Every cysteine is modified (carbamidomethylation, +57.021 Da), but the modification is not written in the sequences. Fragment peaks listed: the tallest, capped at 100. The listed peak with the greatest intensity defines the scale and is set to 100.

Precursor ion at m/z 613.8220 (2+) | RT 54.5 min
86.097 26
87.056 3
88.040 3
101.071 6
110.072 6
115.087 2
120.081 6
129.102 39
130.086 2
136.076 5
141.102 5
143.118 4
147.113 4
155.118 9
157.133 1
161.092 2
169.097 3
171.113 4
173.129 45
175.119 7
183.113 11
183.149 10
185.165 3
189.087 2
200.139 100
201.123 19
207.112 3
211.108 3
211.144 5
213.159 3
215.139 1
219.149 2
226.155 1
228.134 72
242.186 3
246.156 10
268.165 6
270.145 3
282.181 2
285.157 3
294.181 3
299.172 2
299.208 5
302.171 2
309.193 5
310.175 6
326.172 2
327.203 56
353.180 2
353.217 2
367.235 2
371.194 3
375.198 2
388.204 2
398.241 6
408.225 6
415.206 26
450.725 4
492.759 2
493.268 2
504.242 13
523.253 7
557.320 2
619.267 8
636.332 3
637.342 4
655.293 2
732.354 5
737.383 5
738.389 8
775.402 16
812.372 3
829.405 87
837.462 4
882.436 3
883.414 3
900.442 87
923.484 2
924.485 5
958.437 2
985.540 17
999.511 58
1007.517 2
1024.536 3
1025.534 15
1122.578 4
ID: NLVAPLDEEAR
P(correct): 0.99
Calculated mass: 1225.6303 Da
Error: -0.7 ppm
Bonds covered: 9 of 10
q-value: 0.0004
Neutral mass: 1225.629 Da
Order not shown by the fragments: N1-L2
Peaks accounted for: L/I immonium 86.097, a1+ 87.056, D immonium 88.040, int(AP-CO) 141.102, int(VA-CO) 143.118, int(AP) 169.097, int(VA) 171.113, y1+ 175.119, int(PL-CO) 183.149, int(LV-CO) 185.165, a2+ 200.139, b2-NH3+ 211.108, int(PL) 211.144, int(LV) 213.159, b2+ 228.134, y2+ 246.156, int(VAP) 268.165, int(APL) 282.181, a3+ 299.208, b3-H2O+ 309.193, b3-NH3+ 310.175, int(PLD) 326.172, b3+ 327.203, y3+ 375.198, b4+ 398.241, y7++ 415.206, y8++ 450.725, y4+ 504.242, y5+ 619.267, int(PLDEEA) 655.293, y6+ 732.354, y7-NH3+ 812.372, y7+ 829.405, y8-H2O+ 882.436, y8-NH3+ 883.414, y8+ 900.442, y9+ 999.511

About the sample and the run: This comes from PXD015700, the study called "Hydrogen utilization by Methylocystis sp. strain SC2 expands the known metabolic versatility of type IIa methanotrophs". Origin (species): Methylocystis hydrogenophila. Sample details: strain: SC2; material: cells. Protease for the digest: trypsin. The measurements were made on Q Exactive.